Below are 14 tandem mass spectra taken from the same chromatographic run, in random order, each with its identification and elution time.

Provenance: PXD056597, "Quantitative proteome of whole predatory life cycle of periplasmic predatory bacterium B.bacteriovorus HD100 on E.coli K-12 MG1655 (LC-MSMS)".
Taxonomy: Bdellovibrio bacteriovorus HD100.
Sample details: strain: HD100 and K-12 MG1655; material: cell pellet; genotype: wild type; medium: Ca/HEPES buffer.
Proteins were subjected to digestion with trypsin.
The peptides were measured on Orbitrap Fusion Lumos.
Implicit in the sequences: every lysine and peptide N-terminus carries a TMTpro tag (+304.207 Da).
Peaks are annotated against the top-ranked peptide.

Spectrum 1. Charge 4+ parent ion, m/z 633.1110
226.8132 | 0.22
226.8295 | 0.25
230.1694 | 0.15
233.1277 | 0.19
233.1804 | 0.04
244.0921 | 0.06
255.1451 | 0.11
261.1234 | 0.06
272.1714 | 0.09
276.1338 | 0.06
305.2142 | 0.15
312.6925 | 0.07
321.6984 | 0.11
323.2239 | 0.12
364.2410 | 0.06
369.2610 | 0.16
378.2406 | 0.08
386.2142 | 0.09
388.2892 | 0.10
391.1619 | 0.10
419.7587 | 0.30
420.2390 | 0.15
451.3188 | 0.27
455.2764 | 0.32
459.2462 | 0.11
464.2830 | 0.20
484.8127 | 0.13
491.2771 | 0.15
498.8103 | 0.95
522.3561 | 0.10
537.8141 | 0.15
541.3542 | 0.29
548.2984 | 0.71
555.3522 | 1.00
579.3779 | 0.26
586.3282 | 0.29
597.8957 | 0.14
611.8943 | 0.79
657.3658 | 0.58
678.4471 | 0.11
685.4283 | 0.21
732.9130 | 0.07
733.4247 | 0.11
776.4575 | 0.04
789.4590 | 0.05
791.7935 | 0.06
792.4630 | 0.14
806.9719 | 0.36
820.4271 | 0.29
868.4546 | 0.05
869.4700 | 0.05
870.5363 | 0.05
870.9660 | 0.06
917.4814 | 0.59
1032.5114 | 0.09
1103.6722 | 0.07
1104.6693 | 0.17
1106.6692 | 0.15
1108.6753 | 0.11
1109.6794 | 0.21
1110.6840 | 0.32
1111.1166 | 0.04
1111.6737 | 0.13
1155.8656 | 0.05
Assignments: int. PY-CO (233.1277); int. QD (244.0921); y2-NH3 (255.1451); int. PY (261.1234); y2 (272.1714); int. FQ (276.1338); whole tag (305.2142); b1^2 (369.2610); y3 (386.2142); int. FQD (391.1619); y8^2 (459.2462); b3^2 (498.8103); b4^2 (555.3522); y5 (586.3282); b5^2 (611.8943); y6 (657.3658); b6^2 (685.4283); b8^2 (806.9719); y7 (820.4271); y8 (917.4814); y9 (1032.5114)
ID: KMQIIFQDPYASLNPR, very strong
tR = 81.4 min

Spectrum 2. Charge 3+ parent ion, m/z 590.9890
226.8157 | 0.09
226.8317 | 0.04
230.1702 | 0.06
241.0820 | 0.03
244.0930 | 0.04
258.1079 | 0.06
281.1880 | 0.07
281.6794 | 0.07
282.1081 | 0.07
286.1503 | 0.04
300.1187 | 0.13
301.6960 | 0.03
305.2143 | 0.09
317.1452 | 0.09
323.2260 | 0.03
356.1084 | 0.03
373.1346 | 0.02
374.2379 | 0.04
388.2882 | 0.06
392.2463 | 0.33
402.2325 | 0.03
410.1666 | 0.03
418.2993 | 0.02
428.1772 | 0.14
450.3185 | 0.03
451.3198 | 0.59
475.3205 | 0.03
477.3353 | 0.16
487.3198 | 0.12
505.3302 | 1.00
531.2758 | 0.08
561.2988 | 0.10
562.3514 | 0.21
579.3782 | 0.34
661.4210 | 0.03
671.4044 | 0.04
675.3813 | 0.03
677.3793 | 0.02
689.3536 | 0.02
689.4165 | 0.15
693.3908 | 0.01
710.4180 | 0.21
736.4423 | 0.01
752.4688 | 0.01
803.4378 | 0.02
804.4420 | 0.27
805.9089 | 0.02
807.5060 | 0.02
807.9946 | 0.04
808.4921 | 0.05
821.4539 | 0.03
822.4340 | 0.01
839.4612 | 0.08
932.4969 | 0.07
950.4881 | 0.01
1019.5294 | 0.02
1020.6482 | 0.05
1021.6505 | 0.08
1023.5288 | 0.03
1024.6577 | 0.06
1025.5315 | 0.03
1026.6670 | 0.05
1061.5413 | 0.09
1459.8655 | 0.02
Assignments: int. DQ (244.0930); int. QE (258.1079); y2-NH3^2 (281.6794); int. PSD-H2O (282.1081); int. PSD (300.1187); whole tag (305.2143); int. DQE (373.1346); b1 (392.2463); int. PSDQ (428.1772); y1 (451.3198); a2 (477.3353); b2-H2O (487.3198); b2 (505.3302); y2-NH3 (562.3514); y2 (579.3782); a4 (661.4210); b4-H2O (671.4044); b4 (689.4165); y3-NH3 (693.3908); y3 (710.4180); b5 (804.4420); y4-H2O (821.4539); y4-NH3 (822.4340); y4 (839.4612); b6 (932.4969); y5-NH3 (950.4881); b7 (1061.5413)
ID: SIPSDQEMQK, very strong
tR = 50.0 min

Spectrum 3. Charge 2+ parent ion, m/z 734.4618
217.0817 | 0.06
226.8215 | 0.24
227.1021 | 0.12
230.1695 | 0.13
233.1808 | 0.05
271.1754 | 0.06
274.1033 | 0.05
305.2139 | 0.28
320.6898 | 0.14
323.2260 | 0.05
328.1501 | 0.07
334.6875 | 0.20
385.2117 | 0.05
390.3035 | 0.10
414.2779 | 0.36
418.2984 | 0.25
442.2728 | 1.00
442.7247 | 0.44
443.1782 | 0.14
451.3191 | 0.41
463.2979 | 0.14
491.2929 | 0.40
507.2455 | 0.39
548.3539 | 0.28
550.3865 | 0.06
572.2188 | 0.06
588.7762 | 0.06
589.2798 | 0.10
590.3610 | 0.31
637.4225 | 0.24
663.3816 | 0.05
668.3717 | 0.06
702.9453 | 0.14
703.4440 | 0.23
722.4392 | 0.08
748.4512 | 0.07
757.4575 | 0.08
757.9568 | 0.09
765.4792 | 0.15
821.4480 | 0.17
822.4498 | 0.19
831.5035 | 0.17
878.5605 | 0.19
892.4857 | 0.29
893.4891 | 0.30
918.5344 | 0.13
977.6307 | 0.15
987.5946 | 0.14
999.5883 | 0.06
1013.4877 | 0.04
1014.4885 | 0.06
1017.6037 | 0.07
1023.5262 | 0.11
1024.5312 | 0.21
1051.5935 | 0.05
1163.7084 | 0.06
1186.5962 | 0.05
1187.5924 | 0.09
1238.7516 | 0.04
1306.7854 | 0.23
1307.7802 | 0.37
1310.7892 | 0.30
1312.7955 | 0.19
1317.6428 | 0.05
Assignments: whole tag (305.2139); y1 (451.3191); a1 (463.2979); b1 (491.2929); y2 (550.3865); b2 (590.3610); y3 (637.4225); b3 (703.4440); y4-NH3 (748.4512); y4 (765.4792); b4 (831.5035); y5 (878.5605); b5 (918.5344); y6 (977.6307); b6-H2O (999.5883); b6 (1017.6037)
ID: WVLQSVK, very strong
Another precursor seems to contribute: HPETDEYMASADLFLR/3 at m/z 733.70, with y4 (548.3539); y5 (663.3816); b3 (668.3717); y7 (821.4480); y8 (892.4857); b6 (1013.4877); y9 (1023.5262); y10 (1186.5962)
tR = 75.5 min

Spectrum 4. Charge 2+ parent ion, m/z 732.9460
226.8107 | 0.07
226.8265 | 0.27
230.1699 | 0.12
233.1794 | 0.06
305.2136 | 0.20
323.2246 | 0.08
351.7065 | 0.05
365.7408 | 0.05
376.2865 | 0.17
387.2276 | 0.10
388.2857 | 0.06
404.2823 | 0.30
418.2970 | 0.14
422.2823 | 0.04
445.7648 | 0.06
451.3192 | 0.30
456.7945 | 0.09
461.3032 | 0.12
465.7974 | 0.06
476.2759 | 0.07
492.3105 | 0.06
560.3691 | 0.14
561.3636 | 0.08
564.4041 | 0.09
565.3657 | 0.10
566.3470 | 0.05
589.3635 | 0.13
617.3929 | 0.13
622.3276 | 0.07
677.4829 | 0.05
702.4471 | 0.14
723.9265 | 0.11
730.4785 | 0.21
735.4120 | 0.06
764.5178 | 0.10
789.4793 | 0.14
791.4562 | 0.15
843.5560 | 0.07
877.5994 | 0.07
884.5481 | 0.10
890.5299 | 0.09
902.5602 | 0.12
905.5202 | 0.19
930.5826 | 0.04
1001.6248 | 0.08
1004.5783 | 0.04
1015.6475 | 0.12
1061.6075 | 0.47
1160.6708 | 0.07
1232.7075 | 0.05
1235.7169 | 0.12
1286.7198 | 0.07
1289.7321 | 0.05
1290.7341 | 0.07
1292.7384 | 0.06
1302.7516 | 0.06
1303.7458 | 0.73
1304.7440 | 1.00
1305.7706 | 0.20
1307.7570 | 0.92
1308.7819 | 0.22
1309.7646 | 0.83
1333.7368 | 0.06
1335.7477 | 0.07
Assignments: whole tag (305.2136); a1 (376.2865); b1 (404.2823); b2 (461.3032); b3 (560.3691); b4 (617.3929); y6 (622.3276); b5 (730.4785); y7 (735.4120); b6 (843.5560); y9 (905.5202); b7 (930.5826); b8 (1001.6248); y10 (1004.5783); y11 (1061.6075)
ID: VGVGLISAFAAR, very strong
Another precursor seems to contribute: GNILSLIK/2 at m/z 733.48, with y1 (451.3192); b2 (476.2759); y2 (564.4041); b3 (589.3635); y3 (677.4829); b4 (702.4471); y4 (764.5178); b5 (789.4793); y5 (877.5994); b6 (902.5602); b7 (1015.6475)
tR = 85.7 min

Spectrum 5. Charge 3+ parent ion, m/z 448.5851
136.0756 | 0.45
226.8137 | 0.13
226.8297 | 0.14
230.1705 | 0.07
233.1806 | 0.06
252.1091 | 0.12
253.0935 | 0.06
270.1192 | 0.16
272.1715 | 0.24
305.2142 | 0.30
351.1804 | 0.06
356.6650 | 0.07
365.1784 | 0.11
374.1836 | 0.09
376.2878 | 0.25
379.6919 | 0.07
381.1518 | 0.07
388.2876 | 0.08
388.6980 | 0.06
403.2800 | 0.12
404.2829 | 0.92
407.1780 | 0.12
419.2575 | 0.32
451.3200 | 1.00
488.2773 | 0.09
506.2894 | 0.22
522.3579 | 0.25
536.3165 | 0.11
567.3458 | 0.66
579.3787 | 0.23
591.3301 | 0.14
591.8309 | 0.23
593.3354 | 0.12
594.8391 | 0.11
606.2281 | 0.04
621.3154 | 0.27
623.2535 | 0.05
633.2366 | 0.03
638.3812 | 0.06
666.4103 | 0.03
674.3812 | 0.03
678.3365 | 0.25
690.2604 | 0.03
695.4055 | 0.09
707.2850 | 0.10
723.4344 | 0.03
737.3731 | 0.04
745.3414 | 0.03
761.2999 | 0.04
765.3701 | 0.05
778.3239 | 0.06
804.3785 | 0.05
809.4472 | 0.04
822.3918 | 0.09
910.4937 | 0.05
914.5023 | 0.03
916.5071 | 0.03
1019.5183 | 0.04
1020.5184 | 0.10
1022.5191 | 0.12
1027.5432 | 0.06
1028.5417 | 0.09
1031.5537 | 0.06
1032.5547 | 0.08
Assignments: whole tag (305.2142); b1 (419.2575); y1 (451.3200); b2-H2O (488.2773); b2 (506.2894); y2 (522.3579); y3 (579.3787); b3 (621.3154); y4 (666.4103); b4 (678.3365); y5 (723.4344); a5 (737.3731); b5 (765.3701); b6-H2O (804.3785); b6 (822.3918)
ID: NSDGSGAK, very strong
tR = 27.6 min

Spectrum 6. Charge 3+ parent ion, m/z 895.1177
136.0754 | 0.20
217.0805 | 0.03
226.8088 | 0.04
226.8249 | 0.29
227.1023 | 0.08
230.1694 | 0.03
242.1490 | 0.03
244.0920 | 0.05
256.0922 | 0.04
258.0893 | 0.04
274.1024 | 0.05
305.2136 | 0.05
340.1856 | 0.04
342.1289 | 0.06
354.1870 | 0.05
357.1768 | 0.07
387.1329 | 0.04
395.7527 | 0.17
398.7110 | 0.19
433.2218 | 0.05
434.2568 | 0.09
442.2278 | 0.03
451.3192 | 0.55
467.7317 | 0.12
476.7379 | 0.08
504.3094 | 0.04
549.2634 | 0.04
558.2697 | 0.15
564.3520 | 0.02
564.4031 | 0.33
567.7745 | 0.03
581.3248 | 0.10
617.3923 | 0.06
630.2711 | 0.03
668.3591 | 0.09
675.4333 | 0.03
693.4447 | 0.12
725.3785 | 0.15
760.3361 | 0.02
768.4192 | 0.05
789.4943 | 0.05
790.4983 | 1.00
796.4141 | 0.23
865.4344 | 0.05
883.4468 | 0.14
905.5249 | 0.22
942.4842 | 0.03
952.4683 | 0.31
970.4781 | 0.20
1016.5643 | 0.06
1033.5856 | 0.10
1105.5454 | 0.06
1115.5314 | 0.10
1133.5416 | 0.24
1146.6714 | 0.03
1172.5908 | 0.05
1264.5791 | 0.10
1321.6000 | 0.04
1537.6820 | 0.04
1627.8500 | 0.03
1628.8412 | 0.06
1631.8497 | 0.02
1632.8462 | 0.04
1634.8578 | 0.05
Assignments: immonium Y (136.0754); int. SE (217.0805); int. PE (227.1023); int. LQ (242.1490); int. QD (244.0920); int. GSE-H2O (256.0922); int. GSE (274.1024); whole tag (305.2136); int. PEI (340.1856); int. DPE (342.1289); int. LQD (357.1768); y4^2 (395.7527); b1 (434.2568); y1 (451.3192); y2 (564.4031); b2 (581.3248); b3 (668.3591); y3-H2O (675.4333); y3 (693.4447); b4 (725.3785); a5 (768.4192); y4 (790.4983); b5 (796.4141); b6-H2O (865.4344); b6 (883.4468); y5 (905.5249); a7 (942.4842); b7-H2O (952.4683); b7 (970.4781); y6-NH3 (1016.5643); y6 (1033.5856); a8 (1105.5454); b8-H2O (1115.5314); b8 (1133.5416); y7 (1146.6714); b9 (1264.5791); b10 (1321.6000); b12 (1537.6820)
ID: EFSGASSYMGSELQDPEIK, very strong
tR = 74.2 min

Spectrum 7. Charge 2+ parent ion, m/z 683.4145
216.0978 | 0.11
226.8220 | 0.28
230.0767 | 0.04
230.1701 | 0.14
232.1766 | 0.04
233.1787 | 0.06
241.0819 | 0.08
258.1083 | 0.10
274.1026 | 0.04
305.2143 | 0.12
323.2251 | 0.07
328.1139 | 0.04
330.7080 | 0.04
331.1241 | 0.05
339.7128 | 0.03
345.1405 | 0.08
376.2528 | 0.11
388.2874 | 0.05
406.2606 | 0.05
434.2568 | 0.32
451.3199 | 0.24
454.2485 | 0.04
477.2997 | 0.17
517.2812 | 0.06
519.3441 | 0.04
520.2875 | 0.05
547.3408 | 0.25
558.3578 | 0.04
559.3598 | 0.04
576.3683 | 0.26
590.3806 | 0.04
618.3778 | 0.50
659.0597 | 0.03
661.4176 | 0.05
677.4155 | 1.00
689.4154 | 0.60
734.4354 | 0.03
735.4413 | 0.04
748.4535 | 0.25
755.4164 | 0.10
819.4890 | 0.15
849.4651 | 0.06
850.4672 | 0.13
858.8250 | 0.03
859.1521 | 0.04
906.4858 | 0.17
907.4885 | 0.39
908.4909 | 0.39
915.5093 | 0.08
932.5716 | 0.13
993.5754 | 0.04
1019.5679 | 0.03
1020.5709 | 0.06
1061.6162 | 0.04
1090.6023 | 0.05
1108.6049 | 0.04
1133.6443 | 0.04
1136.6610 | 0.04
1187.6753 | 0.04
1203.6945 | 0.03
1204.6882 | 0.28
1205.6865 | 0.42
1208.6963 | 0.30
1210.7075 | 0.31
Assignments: whole tag (305.2143); a1 (406.2606); b1 (434.2568); y1 (451.3199); a2 (519.3441); b2 (547.3408); a3 (590.3806); b3 (618.3778); a4 (661.4176); y3 (677.4155); b4 (689.4154); y4 (748.4535); y5 (819.4890); b6 (915.5093); y6 (932.5716)
ID: ELAAPEK, strong
tR = 50.3 min

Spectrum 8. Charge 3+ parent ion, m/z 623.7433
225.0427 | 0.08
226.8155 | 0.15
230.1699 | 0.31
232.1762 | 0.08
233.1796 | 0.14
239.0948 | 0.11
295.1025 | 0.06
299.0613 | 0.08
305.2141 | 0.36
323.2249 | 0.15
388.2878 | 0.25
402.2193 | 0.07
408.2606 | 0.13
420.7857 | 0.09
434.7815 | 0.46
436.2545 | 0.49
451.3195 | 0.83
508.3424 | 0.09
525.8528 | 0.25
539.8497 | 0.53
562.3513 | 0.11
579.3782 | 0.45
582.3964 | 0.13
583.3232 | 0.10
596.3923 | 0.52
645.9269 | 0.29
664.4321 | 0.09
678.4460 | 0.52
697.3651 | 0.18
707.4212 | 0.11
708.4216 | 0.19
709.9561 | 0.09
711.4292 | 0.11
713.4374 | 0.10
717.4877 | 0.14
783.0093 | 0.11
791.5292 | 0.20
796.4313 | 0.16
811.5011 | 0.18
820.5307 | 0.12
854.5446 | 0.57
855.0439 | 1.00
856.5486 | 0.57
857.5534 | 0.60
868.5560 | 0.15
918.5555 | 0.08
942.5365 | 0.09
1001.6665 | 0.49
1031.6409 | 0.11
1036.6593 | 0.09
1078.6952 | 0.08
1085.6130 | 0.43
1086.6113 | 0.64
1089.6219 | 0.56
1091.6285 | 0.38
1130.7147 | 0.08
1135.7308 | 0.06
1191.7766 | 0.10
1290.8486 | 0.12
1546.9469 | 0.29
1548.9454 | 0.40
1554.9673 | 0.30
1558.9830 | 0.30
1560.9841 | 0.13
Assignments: whole tag (305.2141); a1 (408.2606); b2^2 (434.7815); b1 (436.2545); y1 (451.3195); b4^2 (539.8497); y2-NH3 (562.3513); y2 (579.3782); b5^2 (596.3923); b6^2 (645.9269); y3 (678.4460); b7^2 (709.9561); y7^2 (717.4877); y4 (791.5292); b2 (868.5560); y6 (1001.6665); b4 (1078.6952); b5 (1191.7766); b6 (1290.8486)
ID: MKPLIVQK, very strong
tR = 65.3 min

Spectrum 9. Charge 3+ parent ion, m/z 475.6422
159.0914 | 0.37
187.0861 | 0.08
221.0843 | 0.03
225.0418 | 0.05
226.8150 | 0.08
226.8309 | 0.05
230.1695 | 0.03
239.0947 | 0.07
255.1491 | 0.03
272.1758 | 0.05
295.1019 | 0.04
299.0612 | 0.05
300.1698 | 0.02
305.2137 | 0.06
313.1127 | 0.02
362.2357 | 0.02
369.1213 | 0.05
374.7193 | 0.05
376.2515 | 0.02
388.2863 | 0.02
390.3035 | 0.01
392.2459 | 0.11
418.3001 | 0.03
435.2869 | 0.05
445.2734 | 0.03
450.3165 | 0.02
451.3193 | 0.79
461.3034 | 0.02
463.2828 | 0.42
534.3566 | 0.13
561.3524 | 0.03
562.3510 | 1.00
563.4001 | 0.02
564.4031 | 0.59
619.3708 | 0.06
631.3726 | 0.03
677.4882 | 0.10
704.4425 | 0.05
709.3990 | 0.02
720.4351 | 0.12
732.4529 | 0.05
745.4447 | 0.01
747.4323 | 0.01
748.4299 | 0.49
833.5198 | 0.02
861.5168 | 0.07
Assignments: immonium W (159.0914); int. WL-CO (272.1758); int. WL (300.1698); whole tag (305.2137); b1 (392.2459); a2 (435.2869); b2-H2O (445.2734); y1 (451.3193); b2 (463.2828); a3 (534.3566); b3 (562.3510); y2 (564.4031); y3 (677.4882); a4 (720.4351); b4 (748.4299); a5 (833.5198); b5 (861.5168)
ID: SAVWLIK, very strong
tR = 80.4 min

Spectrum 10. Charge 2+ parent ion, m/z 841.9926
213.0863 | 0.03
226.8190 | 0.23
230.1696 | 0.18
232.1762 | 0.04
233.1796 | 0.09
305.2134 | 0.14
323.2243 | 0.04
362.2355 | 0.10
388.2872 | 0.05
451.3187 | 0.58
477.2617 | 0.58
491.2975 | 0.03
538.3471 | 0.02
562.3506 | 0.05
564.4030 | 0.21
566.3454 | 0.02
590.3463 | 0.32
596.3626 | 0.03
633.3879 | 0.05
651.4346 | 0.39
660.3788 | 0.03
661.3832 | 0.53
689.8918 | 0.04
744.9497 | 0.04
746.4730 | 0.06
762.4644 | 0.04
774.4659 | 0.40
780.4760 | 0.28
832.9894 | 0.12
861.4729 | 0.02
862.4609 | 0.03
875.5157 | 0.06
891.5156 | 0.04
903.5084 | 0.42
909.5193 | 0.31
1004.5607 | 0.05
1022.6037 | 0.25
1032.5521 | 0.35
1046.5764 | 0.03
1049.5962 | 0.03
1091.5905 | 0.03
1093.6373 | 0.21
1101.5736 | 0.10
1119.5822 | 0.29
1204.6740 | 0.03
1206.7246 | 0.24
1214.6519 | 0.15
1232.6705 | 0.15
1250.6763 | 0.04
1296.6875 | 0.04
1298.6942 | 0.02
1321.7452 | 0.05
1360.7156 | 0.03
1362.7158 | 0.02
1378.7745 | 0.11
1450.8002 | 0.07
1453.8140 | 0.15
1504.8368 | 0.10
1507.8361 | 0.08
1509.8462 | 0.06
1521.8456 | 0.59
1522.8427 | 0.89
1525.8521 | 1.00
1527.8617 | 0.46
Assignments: whole tag (305.2134); b1 (362.2355); y1 (451.3187); b2 (477.2617); a3 (562.3506); y2 (564.4030); b3 (590.3463); a4 (633.3879); y3 (651.4346); b4 (661.3832); a5 (746.4730); y4-H2O (762.4644); b5 (774.4659); y4 (780.4760); precursor-H2O^2 (832.9894); a6 (875.5157); y5-H2O (891.5156); b6 (903.5084); y5 (909.5193); a7 (1004.5607); y6 (1022.6037); b7 (1032.5521); a8 (1091.5905); y7 (1093.6373); b8-H2O (1101.5736); b8 (1119.5822); a9 (1204.6740); y8 (1206.7246); b9-H2O (1214.6519); b9 (1232.6705); y9 (1321.7452)
ID: GDLALEESLK, very strong
tR = 69.3 min

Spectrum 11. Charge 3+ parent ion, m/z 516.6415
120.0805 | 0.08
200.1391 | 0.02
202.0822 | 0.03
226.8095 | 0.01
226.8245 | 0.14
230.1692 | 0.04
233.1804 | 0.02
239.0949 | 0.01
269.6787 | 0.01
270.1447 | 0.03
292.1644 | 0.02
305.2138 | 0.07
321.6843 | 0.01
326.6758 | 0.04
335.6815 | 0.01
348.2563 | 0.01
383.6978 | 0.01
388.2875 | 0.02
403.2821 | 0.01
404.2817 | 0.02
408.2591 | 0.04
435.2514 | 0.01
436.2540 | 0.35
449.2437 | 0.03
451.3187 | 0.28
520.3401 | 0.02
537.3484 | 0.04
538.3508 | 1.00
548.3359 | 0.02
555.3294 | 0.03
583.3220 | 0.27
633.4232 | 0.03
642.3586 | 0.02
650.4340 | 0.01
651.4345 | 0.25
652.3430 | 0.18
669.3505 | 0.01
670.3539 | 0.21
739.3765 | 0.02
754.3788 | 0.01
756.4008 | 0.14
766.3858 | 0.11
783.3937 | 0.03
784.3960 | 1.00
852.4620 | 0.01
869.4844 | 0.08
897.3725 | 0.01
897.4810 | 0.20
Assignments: immonium F (120.0805); int. SN (202.0822); y2^2 (269.6787); whole tag (305.2138); a1 (408.2591); b1 (436.2540); y1 (451.3187); y2-H2O (520.3401); y2 (538.3508); a2 (555.3294); b2 (583.3220); y3-H2O (633.4232); a3 (642.3586); y3 (651.4345); b3-H2O (652.3430); b3 (670.3539); a4 (756.4008); b4-H2O (766.3858); b4 (784.3960); a5 (869.4844); b5 (897.4810)
ID: MFSNLLSK, very strong
tR = 83.3 min

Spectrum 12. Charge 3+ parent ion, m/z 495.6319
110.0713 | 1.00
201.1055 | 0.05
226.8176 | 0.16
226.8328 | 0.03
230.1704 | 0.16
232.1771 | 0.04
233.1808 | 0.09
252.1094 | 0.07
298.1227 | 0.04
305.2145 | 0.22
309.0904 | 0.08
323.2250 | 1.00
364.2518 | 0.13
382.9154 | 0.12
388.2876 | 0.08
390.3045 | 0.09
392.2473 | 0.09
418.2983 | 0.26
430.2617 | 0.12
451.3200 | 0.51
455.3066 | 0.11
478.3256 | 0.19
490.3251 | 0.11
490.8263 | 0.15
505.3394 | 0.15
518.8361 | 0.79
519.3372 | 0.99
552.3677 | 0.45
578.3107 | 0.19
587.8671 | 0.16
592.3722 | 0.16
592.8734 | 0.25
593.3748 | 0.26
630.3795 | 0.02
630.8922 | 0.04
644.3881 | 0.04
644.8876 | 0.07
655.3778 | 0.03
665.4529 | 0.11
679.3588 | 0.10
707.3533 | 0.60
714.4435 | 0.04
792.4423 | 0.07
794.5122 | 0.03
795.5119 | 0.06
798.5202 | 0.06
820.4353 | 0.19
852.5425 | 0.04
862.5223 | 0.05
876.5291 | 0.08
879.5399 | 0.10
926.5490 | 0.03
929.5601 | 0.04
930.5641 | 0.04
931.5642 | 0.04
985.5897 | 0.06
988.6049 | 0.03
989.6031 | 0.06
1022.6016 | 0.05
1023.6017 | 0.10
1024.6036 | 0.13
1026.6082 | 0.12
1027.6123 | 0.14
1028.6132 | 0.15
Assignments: whole tag (305.2145); a1 (364.2518); b1 (392.2473); y1 (451.3200); y2 (552.3677); b3 (578.3107); y3 (665.4529); a4 (679.3588); b4 (707.3533); a5 (792.4423); b5 (820.4353); y6 (1022.6016)
ID: SADEIITK, very strong
tR = 56.2 min

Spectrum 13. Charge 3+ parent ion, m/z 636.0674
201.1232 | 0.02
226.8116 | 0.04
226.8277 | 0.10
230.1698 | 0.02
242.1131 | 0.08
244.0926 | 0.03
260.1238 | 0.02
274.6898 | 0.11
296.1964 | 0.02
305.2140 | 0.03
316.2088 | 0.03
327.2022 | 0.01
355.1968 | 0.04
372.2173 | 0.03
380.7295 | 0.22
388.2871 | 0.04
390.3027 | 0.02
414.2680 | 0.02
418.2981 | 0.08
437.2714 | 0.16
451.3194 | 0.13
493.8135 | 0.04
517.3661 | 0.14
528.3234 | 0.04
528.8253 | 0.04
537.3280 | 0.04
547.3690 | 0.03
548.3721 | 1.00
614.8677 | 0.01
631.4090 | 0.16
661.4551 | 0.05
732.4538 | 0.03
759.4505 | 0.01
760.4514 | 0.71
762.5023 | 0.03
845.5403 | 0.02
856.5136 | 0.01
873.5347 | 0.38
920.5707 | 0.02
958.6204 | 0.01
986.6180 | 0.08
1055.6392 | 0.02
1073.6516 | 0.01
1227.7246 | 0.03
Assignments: int. LS (201.1232); int. SAT-H2O (242.1131); int. NE (244.0926); int. SAT (260.1238); y2^2 (274.6898); whole tag (305.2140); a1 (390.3027); b1 (418.2981); y1 (451.3194); b2 (517.3661); y2 (548.3721); b3 (631.4090); y3 (661.4551); a4 (732.4538); b4 (760.4514); y4 (762.5023); a5 (845.5403); b5-NH3 (856.5136); b5 (873.5347); y6 (920.5707); a6 (958.6204); b6 (986.6180); b7-H2O (1055.6392); b7 (1073.6516); b9-H2O (1227.7246)
ID: LVNELLSATLPK, very strong
tR = 91.7 min

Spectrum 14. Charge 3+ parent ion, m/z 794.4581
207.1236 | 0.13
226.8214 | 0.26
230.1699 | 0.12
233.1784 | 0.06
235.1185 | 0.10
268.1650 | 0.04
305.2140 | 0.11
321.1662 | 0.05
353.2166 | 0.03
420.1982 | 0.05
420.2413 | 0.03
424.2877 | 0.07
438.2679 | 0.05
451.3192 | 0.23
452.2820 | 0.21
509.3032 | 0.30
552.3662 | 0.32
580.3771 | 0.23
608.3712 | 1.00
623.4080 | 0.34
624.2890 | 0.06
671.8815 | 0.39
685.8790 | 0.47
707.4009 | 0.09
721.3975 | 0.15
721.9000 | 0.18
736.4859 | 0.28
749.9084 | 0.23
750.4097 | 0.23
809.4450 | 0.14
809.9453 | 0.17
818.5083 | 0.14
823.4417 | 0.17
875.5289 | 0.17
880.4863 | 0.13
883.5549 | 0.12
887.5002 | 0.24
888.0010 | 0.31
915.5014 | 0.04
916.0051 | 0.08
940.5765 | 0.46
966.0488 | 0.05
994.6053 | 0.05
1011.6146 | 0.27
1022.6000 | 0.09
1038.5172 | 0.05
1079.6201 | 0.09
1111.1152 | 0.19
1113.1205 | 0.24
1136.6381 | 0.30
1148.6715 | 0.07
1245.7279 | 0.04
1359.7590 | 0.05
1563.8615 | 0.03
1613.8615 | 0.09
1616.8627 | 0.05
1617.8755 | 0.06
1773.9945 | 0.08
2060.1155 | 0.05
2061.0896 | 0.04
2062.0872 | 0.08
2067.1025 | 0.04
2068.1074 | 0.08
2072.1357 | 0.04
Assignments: int. PH-CO (207.1236); int. PH (235.1185); int. PLG (268.1650); whole tag (305.2140); a1 (424.2877); y1 (451.3192); b1 (452.2820); b2 (509.3032); y2 (552.3662); a3 (580.3771); b3 (608.3712); y3 (623.4080); b11^2 (685.8790); b12^2 (721.3975); b12^2 isotope (721.9000); y4 (736.4859); b13^2 (749.9084); b13^2 isotope (750.4097); b5 (818.5083); b14^2 (823.4417); b6 (875.5289); y5 (883.5549); y15^2 (887.5002); y15^2 isotope (888.0010); b16^2 (915.5014); y6 (940.5765); a7 (994.6053); y7 (1011.6146); b7 (1022.6000); b8 (1079.6201); b9 (1136.6381); y8 (1148.6715); y9 (1245.7279); y11 (1359.7590); y13 (1563.8615); y15 (1773.9945)
ID: FGVPLGFGGPHAGFLATK, very strong
tR = 85.5 min